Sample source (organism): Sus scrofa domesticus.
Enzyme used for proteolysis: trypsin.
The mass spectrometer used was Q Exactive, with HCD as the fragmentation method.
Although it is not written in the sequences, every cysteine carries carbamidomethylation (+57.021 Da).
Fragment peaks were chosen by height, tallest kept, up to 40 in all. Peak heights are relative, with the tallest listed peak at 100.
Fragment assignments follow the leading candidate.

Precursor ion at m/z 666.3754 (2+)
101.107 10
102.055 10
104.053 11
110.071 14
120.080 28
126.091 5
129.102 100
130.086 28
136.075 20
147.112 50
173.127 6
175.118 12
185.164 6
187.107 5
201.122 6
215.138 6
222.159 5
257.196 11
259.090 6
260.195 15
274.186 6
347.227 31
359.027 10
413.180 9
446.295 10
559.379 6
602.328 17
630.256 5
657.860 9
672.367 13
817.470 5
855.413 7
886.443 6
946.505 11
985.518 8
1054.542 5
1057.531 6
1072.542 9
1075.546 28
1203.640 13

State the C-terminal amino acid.
Lysine, K.

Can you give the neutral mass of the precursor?
Computed: 1330.736 Da. Method: (m/z − 1.00728) × 2.

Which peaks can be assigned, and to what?
147.112 y(1)+
260.195 y(2)+
347.227 y(3)+
446.295 y(4)+
559.379 y(5)+
817.470 y(7)+
946.505 y(8)+
1075.546 y(9)+
1203.640 y(10)+
602.328 y(10)++
257.196 b(2)+
886.443 b(7)+
985.518 b(8)+
1072.542 b(9)+
129.102 y(1)-H2O+
130.086 y(1)-NH3+
1057.531 y(9)-H2O+
1054.542 b(9)-H2O+
101.107 a(1)+
657.860 precursor-NH3++
173.127 internal SL-CO
187.107 internal VS
201.122 internal SL
259.090 internal EE
102.055 immonium E

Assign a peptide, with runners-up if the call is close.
{"KKEEEELVSLK": "99%"}

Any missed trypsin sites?
missed=2; after K1 and K2.

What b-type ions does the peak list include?
b2, b7, b8 and b9.

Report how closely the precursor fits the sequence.
Using the theoretical m/z of 666.3745, one obtains an error of +1.4 ppm.